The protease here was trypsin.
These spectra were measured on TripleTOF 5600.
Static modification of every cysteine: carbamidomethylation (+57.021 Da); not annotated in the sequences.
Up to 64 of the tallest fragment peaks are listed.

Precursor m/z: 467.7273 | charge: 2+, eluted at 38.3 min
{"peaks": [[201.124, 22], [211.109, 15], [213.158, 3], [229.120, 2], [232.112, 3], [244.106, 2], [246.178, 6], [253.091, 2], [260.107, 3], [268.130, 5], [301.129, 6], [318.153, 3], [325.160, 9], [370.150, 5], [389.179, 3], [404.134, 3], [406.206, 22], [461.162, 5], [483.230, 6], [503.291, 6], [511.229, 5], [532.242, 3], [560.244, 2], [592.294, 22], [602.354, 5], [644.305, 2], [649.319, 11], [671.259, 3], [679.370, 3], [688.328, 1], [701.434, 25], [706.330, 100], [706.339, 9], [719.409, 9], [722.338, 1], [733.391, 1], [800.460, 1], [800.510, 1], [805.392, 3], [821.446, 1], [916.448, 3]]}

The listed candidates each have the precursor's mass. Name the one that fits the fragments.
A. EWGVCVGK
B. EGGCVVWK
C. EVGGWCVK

C fits best. Looking at matched b and y ions, we get 1 for A, 1 for B and 8 for C.

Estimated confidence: very strong, 99%
Ion assignments: 201.124 [a2]; 211.109 [b2-H2O]; 229.120 [b2]; 232.112 [internal-CV-CO]; 244.106 [internal-GW]; 246.178 [y2]; 260.107 [internal-CV]; 268.130 [b3-H2O]; 301.129 [internal-GGW]; 325.160 [y5++]; 389.179 [y3-NH3]; 404.134 [internal-GWC]; 406.206 [y3]; 461.162 [internal-GGWC]; 511.229 [b5-H2O]; 592.294 [y4]; 649.319 [y5]; 671.259 [b6-H2O]; 706.330 [y6]; 805.392 [y7]